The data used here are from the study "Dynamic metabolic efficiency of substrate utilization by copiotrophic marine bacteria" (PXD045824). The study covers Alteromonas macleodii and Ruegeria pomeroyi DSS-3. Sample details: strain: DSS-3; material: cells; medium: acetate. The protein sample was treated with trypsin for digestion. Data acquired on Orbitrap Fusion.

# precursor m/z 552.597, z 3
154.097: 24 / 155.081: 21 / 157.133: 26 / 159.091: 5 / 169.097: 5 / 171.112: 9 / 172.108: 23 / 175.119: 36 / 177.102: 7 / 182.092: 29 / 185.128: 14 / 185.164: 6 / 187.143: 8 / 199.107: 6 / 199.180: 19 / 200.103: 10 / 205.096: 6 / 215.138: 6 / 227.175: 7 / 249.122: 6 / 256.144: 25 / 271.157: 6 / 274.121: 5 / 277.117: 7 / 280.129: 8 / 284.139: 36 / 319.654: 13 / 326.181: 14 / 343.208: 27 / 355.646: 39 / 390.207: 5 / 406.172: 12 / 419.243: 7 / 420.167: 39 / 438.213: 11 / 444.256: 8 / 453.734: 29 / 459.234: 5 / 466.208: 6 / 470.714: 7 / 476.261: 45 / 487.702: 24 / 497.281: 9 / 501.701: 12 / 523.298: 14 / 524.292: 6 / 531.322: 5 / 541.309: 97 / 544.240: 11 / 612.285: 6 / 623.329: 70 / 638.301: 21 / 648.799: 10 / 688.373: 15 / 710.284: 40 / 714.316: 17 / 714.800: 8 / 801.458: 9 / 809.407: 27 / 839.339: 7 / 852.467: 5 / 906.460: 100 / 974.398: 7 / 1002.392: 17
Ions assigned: y1 +R at 175.119, y3 +PA at 343.208, y3++ at 172.108, y4 +T at 444.256, y5 +P at 541.309, y5++ at 271.157, b2 +AL at 185.128, b7 at 710.284, b9 +EY at 1002.392, y3-NH3 at 326.181, y5-H2O at 523.298, a2 at 157.133, a9 at 974.398, int. MAA at 274.121
Sequences that fit:
1) ALMAAVDEYIPTPAR with a calcium ion in place of two protons (+37.947 Da); the site is not settled, 0.90
Protein match: Elongation factor Tu (tuf1, Q5LMR5)
Residues: 188-202
Observed mass: 1654.769 Da